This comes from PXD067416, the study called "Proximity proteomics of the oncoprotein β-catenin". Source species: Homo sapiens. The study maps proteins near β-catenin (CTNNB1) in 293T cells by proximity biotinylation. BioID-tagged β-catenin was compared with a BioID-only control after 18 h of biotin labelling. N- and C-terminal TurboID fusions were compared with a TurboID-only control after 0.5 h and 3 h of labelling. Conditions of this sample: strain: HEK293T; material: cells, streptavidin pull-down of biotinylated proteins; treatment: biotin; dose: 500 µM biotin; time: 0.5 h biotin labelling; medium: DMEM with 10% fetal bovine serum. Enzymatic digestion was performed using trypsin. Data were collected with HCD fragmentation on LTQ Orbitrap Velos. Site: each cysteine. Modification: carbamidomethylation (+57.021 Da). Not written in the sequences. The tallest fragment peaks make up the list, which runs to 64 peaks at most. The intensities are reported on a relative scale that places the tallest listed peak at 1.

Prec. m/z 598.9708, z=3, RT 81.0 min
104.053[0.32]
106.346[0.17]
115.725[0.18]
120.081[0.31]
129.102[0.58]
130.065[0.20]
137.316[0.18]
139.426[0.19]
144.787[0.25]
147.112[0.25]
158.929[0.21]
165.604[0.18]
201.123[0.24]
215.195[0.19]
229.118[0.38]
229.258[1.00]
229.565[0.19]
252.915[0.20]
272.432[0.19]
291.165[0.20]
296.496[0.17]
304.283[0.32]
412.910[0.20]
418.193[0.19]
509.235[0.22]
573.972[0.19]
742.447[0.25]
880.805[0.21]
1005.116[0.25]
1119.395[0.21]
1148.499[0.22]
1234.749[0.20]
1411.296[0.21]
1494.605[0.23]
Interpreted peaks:
ion	m/z
y1-H2O	129.102
b2	229.118
imm M	104.053
y1	147.112
a2	201.123
y5	509.235
y3	291.165
Candidates, best first:
#1 IDLDKVQTIMESMGSK, probable, 90%
Modified residues: none | Mass error: +0.1 ppm | Backbone bonds with an ion: 4 of 15 | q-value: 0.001 | From protein: ATPase PAAT (PAAT, Q9H8K7) | Taxon: Homo sapiens | Measured neutral mass: 1793.891 Da | Residues whose order the peaks leave open: I1-D2, L3-E11, S12-M13, G14-S15